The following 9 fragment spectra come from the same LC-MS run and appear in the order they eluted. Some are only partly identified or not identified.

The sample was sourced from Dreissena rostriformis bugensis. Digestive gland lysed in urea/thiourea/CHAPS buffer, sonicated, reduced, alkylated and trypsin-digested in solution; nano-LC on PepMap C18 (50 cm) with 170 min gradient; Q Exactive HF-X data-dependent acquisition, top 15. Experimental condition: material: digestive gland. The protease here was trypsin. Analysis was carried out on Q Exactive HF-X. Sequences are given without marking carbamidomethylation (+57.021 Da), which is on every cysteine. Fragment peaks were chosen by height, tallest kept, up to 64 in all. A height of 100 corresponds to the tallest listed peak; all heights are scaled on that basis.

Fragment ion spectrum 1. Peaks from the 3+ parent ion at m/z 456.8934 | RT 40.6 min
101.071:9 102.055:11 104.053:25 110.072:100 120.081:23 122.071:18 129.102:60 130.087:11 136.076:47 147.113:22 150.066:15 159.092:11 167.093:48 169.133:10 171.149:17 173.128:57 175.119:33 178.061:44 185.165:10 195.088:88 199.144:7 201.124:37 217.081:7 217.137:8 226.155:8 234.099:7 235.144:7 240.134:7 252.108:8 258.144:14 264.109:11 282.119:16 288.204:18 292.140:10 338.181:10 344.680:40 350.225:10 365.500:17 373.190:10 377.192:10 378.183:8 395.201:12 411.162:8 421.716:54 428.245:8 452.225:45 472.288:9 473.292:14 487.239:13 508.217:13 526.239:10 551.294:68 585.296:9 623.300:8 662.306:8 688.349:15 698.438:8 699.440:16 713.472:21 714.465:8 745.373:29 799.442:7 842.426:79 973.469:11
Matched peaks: immonium M 104.053, immonium H 110.072, immonium Y 136.076, a2+ 167.093, internal-SI-CO 173.128, y1+ 175.119, b2+ 195.088, internal-SI 201.124, b3-H2O+ 264.109, b3+ 282.119, internal-PGH 292.140, y2+ 338.181, y5++ 344.680, y6++ 373.190, b4-H2O+ 377.192, b4+ 395.201, y7++ 421.716, y3+ 452.225, y8++ 487.239, b5+ 526.239, y4+ 551.294, b6+ 623.300, b7-H2O+ 662.306, y5+ 688.349, y6+ 745.373, y7+ 842.426, y8+ 973.469
Leading candidate: GHSIMPGHVNYR at M+1 (99%)

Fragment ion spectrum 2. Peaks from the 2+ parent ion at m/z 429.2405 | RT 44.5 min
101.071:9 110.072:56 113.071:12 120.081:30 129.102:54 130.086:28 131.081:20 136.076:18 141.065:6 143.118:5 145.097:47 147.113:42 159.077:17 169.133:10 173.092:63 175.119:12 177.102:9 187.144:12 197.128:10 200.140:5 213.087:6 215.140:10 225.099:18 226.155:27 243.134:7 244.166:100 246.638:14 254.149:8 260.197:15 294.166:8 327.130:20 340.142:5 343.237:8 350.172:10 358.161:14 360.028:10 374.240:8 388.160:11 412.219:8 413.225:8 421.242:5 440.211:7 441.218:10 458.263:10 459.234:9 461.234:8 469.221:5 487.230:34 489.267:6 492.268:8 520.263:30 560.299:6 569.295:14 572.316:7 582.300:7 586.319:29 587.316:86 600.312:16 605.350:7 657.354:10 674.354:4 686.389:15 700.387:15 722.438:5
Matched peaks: y1-H2O+ 129.102, y1-NH3+ 130.086, a2+ 145.097, y1+ 147.113, b2+ 173.092, a3+ 244.166, b3-H2O+ 254.149, y2+ 260.197, internal-PDN 327.130, y3+ 374.240, internal-PDNL 440.211, y4+ 489.267, y5-NH3+ 569.295, y5+ 586.319
Leading candidate: TAVPDNLK (99%)

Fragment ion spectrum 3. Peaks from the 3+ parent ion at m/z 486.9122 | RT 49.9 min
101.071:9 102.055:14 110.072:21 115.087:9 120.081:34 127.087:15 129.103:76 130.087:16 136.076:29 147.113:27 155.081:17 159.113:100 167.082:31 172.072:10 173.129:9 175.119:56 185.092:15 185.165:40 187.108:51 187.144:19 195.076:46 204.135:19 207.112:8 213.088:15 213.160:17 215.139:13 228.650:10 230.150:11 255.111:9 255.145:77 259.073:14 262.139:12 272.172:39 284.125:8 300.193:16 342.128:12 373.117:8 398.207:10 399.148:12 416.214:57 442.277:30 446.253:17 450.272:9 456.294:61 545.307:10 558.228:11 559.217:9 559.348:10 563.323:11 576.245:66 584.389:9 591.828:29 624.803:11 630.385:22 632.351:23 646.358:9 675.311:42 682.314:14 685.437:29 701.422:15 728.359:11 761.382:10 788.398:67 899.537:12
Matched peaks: none
Leading candidate: no reliable match

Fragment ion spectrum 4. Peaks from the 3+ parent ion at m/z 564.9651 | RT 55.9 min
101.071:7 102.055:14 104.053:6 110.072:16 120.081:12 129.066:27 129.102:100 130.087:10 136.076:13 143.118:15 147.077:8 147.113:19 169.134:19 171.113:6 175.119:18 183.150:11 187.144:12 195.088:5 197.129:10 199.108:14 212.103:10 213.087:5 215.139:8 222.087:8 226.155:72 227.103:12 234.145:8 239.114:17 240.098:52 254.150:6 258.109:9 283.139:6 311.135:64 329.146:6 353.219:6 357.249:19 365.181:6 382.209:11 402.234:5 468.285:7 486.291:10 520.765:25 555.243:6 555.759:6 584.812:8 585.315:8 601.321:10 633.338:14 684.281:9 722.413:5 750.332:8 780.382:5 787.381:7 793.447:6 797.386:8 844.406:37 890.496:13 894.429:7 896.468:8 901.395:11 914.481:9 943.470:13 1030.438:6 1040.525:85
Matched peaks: none
Leading candidate: none found

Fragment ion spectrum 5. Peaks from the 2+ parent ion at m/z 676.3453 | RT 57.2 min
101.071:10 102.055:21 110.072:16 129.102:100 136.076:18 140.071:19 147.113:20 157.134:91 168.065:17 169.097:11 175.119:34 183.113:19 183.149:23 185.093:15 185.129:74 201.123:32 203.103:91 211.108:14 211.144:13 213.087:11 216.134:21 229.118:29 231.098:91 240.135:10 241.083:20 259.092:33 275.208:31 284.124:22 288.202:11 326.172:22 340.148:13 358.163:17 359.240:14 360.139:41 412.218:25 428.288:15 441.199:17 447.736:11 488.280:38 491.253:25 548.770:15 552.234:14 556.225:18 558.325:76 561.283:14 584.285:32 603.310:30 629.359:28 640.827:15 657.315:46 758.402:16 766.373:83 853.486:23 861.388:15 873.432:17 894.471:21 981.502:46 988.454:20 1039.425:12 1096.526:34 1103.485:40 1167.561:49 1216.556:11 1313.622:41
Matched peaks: immonium E 102.055, immonium Y 136.076, y1+ 175.119, y2+ 288.202, y3+ 359.240, b4-NH3+ 441.199, y7++ 447.736, y4+ 488.280, y8++ 491.253, y5+ 603.310, y6+ 766.373, y7+ 894.471, y8+ 981.502
Leading candidate: KP(ox)ESKYDEALR (70%)

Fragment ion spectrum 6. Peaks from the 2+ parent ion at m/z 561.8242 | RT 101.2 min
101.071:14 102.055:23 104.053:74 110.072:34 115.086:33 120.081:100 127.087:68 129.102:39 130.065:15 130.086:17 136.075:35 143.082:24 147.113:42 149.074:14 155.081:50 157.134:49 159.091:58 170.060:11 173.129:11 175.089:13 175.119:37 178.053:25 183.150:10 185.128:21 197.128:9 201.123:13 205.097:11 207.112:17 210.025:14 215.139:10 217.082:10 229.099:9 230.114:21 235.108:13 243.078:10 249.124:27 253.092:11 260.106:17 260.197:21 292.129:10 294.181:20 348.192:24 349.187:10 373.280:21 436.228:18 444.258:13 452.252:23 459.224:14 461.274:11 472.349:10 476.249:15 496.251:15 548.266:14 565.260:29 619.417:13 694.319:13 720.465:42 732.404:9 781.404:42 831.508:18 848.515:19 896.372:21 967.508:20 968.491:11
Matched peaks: immonium Q 101.071, immonium M 104.053, a2+ 115.086, immonium F 120.081, y1-H2O+ 129.102, y1-NH3+ 130.086, b2+ 143.082, y1+ 147.113, y2+ 260.197, internal-TFV 348.192, y3+ 373.280, internal-TFVL 461.274, y4+ 472.349, internal-QTFV 476.249, y5+ 619.417, y6+ 720.465, y7+ 848.515
Leading candidate: AAMQTFVLLK at M+1 (99%)

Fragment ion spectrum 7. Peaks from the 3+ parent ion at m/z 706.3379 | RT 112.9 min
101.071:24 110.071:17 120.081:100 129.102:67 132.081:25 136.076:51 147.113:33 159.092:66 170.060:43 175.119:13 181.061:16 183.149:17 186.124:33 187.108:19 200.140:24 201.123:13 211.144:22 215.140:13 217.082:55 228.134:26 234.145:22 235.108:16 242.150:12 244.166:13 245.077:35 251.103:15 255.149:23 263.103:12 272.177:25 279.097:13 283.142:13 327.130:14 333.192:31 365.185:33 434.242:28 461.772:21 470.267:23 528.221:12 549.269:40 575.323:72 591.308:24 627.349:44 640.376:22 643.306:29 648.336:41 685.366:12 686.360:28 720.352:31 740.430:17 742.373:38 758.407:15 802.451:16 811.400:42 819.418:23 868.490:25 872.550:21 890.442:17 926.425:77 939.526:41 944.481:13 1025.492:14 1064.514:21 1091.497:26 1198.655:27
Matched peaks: immonium F 120.081, y1-H2O+ 129.102, immonium Y 136.076, y1+ 147.113, immonium W 159.092, a2+ 217.082, b2+ 245.077, y2+ 333.192, y3+ 434.242, y4+ 549.269, b6+ 643.306, y5+ 648.336, b7+ 742.373, y6+ 811.400, y7+ 926.425, y8+ 1025.492, b10+ 1091.497
Leading candidate: DENGKVVFSDVDYVDTWK at M+1 (99%)

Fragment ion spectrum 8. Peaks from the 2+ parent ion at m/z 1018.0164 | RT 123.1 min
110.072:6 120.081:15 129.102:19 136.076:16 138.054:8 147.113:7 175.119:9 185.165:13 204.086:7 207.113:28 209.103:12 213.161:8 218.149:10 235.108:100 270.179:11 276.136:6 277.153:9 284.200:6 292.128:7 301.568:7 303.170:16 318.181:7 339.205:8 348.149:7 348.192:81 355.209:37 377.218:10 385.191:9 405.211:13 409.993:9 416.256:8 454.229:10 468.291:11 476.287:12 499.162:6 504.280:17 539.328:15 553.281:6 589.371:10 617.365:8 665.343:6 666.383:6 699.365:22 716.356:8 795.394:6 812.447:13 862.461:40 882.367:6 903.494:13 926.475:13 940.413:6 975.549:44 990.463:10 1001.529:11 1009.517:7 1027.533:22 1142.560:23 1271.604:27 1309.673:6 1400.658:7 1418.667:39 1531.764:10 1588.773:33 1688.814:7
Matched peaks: immonium H 110.072, immonium F 120.081, y1-H2O+ 129.102, immonium Y 136.076, y1+ 147.113, internal-LV-CO 185.165, a2+ 207.113, internal-HA 209.103, internal-LV 213.161, y2+ 218.149, b2+ 235.108, internal-LVG 270.179, internal-YL 277.153, internal-GLF 318.181, b3+ 348.192, y3+ 355.209, y4+ 468.291, a5+ 476.287, b5+ 504.280, y5+ 539.328, a6+ 589.371, b6+ 617.365, y6+ 699.365, y7+ 812.447, y8+ 926.475, y9+ 1027.533, y10+ 1142.560, y11+ 1271.604, y12-H2O+ 1400.658, y12+ 1418.667, y13+ 1531.764, y14+ 1588.773
Leading candidate: AYLVGLFEDTNLCAIHAK (99%)

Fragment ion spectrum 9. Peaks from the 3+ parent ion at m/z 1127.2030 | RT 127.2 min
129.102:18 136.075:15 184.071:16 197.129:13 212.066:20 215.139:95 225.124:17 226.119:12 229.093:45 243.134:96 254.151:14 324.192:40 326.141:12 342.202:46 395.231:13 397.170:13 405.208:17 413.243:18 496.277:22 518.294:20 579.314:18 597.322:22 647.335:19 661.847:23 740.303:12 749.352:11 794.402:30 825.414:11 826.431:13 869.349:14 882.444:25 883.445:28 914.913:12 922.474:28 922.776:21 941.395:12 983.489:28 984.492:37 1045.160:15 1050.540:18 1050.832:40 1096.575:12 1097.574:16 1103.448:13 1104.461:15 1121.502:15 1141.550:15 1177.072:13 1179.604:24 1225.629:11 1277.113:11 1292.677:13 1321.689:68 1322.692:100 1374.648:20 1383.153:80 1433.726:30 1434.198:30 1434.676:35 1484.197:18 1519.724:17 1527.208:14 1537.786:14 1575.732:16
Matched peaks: immonium Y 136.075, b2-NH3+ 212.066, b2+ 229.093, b3+ 326.141, y6+ 825.414, y7+ 882.444, y7+ isotope 883.445, y8+ 983.489, y8+ isotope 984.492, y9+ 1096.575, y9+ isotope 1097.574, y12+ 1321.689, y12+ isotope 1322.692, y25++ 1434.198, y14-NH3+ 1519.724
Leading candidate: NNPPSDDEVEAYKYAFSQPGALTGPINYYR at M+3 (90%)